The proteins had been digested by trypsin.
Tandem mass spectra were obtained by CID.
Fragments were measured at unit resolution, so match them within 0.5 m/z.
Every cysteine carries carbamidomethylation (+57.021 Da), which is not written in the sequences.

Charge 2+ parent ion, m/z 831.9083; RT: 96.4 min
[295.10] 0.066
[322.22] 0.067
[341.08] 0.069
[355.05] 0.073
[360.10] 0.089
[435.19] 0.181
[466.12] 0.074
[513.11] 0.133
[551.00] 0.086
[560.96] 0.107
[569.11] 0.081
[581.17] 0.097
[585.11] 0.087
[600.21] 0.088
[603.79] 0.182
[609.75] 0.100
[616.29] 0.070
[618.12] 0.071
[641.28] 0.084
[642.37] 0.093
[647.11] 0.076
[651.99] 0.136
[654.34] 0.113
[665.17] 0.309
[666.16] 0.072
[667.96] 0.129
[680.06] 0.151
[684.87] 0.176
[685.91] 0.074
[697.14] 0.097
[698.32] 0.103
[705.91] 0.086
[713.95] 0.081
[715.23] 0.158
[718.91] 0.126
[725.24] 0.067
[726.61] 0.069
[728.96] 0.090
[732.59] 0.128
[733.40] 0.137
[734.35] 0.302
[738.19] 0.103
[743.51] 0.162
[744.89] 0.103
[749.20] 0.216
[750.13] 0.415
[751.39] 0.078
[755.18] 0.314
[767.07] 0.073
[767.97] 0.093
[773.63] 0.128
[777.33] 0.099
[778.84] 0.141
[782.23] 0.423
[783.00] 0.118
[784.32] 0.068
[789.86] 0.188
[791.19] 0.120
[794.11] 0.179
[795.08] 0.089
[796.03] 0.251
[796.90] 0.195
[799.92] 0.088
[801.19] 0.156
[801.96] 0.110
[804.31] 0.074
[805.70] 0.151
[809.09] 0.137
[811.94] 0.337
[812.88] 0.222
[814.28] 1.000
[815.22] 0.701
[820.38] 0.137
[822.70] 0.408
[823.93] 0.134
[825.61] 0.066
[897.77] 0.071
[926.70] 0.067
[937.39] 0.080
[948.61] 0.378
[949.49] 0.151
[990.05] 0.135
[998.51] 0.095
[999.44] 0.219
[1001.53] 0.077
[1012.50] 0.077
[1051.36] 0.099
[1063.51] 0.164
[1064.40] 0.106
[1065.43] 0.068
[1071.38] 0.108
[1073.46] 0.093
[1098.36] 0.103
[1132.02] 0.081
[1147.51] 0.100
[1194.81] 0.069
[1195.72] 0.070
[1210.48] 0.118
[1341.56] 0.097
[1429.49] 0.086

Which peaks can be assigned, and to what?
322.22: y2; 665.17: y5; 948.61: y7; 1063.51: y8; 1210.48: y9; 641.28: y10²⁺; 684.87: y11²⁺; 295.10: b2; 600.21: b5; 715.23: b6; 998.51: b8; 1341.56: b11; 435.19: b4-H2O; 697.14: b6-H2O; 784.32: a7; 822.70: parent-H2O²⁺; 666.16: y5 13C; 949.49: y7 13C; 1064.40: y8 13C

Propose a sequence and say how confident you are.
FFSAFDPWPVFFR
Est. probability: 0.99
Next best: -

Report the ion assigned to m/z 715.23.
Peak at m/z 715.23, assigned b6: the first 6 residues (FFSAFD), charge 1+.

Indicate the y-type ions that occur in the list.
y2, y5, y7, y8, y9, y10 and y11.

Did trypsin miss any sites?
Missed cleavages: none.